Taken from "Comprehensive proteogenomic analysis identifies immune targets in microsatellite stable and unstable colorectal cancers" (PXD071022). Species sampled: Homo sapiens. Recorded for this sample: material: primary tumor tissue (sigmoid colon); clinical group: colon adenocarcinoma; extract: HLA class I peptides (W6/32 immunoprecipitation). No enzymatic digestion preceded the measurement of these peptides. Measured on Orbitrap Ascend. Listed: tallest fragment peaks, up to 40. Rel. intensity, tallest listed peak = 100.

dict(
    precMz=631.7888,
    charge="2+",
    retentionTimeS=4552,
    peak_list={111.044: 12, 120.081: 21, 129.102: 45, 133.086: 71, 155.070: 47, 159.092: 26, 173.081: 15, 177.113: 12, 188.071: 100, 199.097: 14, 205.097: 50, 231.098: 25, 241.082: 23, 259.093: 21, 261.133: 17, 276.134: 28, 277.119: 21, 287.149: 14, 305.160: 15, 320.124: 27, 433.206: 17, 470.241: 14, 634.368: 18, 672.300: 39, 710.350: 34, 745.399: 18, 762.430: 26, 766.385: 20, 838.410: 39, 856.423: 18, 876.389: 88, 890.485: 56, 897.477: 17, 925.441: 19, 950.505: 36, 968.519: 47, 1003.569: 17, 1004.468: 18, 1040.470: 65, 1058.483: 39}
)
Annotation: y1 +W at 205.10, y2 +D at 320.12, y7 at 876.39, b2 +EE at 259.09, b7 at 856.42, b9 +SD at 1058.48, b2-18 at 241.08, b6-18 at 710.35, b7-18 at 838.41, b8-18 at 925.44, b9-18 at 1040.47, a2 at 231.10, internal FQ at 276.13, internal PPFQ at 470.24, internal PPFQSD at 672.30, imm. F at 120.08, imm. W at 159.09
Sequence: EEKPPFQSDW
Certainty: 99%
Also possible: n/a
Modified residues: none | Monoisotopic mass: 1261.5615 Da | Mass error: +1.2 ppm | Backbone bonds with an ion: 5 of 9 | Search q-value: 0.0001 | Neutral mass: 1261.563 Da
Probably mixed in: EEIQQRLAQF/2 at m/z 631.33, with y5 at 634.37, y6 at 762.43, y7 at 890.49, b7 at 897.48, b8 at 968.52, y8 at 1003.57